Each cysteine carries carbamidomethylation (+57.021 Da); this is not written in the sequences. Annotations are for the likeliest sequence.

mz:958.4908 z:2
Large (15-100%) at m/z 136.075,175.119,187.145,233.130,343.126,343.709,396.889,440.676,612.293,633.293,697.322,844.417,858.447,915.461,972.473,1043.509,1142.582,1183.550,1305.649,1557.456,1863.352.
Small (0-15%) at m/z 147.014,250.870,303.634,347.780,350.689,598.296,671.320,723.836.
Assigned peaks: 175.119 y1 | 844.417 y8 | 915.461 y9 | 972.473 y10 | 1043.509 y11 | 1142.582 y12 | 1305.649 y13 | 187.145 a2 | 136.075 Imm-Y
Candidate sequences:
1. TIEGPLYVAGAPLSDGEAR	fairly confident, 90%
PTMs: none | Matched intensity: 55% | Cleavages seen: 7 of 18 | Neutral mass: 1914.967 Da

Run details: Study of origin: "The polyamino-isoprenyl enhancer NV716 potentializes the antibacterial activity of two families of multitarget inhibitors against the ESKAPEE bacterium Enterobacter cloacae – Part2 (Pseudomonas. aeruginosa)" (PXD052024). Species: Pseudomonas aeruginosa BWHPSA046. Recorded for this sample: strain: PAO1; material: total cell lysate; extract: streptavidin enrichment of desthiobiotin-clicked proteins. The protein sample was treated with trypsin for digestion. Instrument for these spectra: Q Exactive Plus. These are deconvoluted peaks, so an ion of higher charge, the precursor included, can appear at its 1+ m/z.